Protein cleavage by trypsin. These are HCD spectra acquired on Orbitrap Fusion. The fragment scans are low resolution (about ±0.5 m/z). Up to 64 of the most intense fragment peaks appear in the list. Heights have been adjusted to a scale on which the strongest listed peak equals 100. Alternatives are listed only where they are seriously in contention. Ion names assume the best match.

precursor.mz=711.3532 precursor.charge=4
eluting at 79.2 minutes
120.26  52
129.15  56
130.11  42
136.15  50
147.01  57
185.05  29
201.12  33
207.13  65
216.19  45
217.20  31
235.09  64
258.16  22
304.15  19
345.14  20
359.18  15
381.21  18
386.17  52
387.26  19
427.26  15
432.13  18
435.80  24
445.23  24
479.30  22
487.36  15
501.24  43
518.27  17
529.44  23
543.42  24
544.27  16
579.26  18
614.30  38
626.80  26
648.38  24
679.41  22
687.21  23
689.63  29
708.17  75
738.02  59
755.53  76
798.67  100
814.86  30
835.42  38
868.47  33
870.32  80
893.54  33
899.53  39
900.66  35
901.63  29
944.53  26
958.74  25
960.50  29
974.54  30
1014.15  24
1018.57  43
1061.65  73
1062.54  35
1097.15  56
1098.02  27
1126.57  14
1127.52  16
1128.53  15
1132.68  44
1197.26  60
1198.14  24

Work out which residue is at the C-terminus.
It is arginine (R).

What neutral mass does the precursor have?
(m/z − 1.00728) × 4 = 2841.384 Da.

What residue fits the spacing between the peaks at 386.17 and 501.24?
The difference is 115.07, which corresponds to aspartate (D), residue mass 115.03.

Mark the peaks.
- 207.13: a2
- 235.09: b2
- 304.15: b3-H2O
- 381.21: y6 2+
- 386.17: y3
- 387.26: y3 13C
- 432.13: b4-H2O
- 445.23: y7 2+
- 501.24: y4
- 579.26: b5
- 614.30: y5
- 679.41: y11 2+ or y17 3+
- 708.17: y18 3+
- 755.53: y20 3+
- 798.67: y21 3+
- 814.86: y13 2+
- 870.32: y23 3+
- 974.54: y16 2+
- 1018.57: y8
- 1061.65: y18 2+
- 1097.15: y19 2+
- 1132.68: y20 2+
- 1197.26: y21 2+

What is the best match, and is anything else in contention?
FSSQEAASSFGDDRLLIEKFIDNPR (almost certain, 99%)

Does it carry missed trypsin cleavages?
Missed after R14 and K19; count 2.

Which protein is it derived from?
Propionyl-CoA carboxylase alpha chain, mitochondrial (Pcca, Q91ZA3), residues 240 to 264.